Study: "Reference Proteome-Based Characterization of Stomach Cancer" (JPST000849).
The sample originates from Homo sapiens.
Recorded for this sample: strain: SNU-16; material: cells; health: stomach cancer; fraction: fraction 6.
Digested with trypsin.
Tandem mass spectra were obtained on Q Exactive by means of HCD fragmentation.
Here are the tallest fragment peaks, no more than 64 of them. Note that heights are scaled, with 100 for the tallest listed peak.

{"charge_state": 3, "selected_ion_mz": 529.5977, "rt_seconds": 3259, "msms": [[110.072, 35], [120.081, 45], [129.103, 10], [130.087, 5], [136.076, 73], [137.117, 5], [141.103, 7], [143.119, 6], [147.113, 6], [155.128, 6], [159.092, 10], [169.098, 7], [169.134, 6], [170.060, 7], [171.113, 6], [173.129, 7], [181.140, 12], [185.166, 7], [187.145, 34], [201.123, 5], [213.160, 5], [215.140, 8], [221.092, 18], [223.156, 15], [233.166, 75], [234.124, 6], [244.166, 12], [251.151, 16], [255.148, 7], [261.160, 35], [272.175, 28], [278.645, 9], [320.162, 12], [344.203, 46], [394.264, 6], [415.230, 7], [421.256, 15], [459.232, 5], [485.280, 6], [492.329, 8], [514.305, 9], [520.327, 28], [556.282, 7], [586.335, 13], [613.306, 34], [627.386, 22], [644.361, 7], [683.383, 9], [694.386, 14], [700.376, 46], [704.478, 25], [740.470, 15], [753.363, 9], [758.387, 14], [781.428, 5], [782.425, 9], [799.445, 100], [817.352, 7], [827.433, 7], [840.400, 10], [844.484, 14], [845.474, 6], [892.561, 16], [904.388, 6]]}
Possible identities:
1. HIGLVYSGM(+15.99)GPDYR(+6.02): 0.99
Mods: oxidation on M9 and a heavy SILAC label on R14
Precursor mass error: +3.7 ppm
Bonds covered: 11 of 13
Taxon: Homo sapiens
Order not fixed by the main ion series: H1-I2, G3-L4
Explained peaks:
| m/z | ion |
|---|---|
| 110.072 | Imm-H |
| 136.076 | Imm-Y |
| 181.140 | y1 |
| 223.156 | a2 |
| 251.151 | b2 |
| 278.645 | y4²⁺ |
| 344.203 | y2 |
| 421.256 | b4 |
| 459.232 | y3 |
| 492.329 | a5 |
| 520.327 | b5 |
| 556.282 | y4 |
| 613.306 | y5 |
| 683.383 | b6 |
| 753.363 | y7-CH4SO |
| 799.445 | a8 |
| 817.352 | y7 |
| 827.433 | b8 |
| 840.400 | y8-CH4SO |
| 904.388 | y8 |